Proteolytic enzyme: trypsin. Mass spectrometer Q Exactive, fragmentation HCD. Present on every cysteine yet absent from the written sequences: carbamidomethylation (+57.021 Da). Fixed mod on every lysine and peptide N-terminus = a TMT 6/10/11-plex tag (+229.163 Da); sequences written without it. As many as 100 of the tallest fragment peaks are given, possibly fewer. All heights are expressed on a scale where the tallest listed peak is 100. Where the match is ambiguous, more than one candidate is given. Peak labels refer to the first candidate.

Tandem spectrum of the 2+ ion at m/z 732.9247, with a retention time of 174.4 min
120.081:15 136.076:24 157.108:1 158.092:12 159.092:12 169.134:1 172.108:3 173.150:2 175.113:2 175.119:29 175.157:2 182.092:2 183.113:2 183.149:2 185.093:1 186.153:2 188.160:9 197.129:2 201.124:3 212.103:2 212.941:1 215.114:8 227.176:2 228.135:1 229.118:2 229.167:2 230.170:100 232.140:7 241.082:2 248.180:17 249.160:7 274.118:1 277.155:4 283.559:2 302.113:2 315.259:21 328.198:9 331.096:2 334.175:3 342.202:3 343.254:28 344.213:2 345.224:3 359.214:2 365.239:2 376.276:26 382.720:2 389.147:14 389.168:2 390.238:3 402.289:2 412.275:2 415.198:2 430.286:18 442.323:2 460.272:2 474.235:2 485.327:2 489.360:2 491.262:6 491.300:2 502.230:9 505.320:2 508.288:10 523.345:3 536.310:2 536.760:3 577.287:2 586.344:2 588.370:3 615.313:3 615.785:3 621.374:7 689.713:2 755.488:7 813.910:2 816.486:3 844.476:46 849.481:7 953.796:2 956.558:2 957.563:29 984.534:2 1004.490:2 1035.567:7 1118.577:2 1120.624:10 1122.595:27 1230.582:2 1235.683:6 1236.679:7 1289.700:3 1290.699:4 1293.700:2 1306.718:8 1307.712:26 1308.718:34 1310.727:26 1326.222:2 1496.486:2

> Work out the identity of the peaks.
[(136.076, "immonium Y"), (157.108, "y1-H2O"), (158.092, "y1-NH3"), (159.092, "immonium W"), (175.119, "y1"), (201.124, "int DL-CO"), (215.114, "y2-NH3"), (227.176, "int LI"), (229.118, "int DL"), (230.170, "tag ion"), (232.140, "y2"), (249.160, "int IY-CO"), (274.118, "int SW"), (277.155, "int IY"), (302.113, "int WD"), (315.259, "a1"), (328.198, "y3-NH3"), (334.175, "int YLG"), (342.202, "int DLI"), (343.254, "b1"), (345.224, "y3"), (389.147, "int SWD"), (390.238, "int LIY"), (402.289, "a2"), (412.275, "b2-H2O"), (415.198, "int WDL"), (430.286, "b2"), (491.262, "y4-NH3"), (502.230, "int SWDL"), (508.288, "y4"), (588.370, "a3"), (621.374, "y5"), (816.486, "a5"), (844.476, "b5"), (849.481, "y7"), (957.563, "b6"), (1035.567, "y8"), (1120.624, "b7"), (1122.595, "y9")]

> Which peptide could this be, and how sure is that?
{"LSWDLIYLGR": "99%"}